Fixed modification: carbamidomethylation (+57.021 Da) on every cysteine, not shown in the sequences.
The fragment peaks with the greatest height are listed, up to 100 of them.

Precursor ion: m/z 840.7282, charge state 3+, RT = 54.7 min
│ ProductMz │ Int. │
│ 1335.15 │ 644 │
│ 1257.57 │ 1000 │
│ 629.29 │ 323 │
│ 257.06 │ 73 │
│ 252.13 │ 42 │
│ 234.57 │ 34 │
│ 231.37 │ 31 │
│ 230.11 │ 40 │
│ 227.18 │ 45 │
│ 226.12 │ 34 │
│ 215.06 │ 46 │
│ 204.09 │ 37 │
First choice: ILASFGTDGSGGLSPENGFFTACSK
Chance of being right: 0.60
Assigned peaks:
227.18	b(2)
629.29	y(11)^2+
1257.57	y(11)

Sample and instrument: enzyme=trypsin. Source instrument: Q Exactive.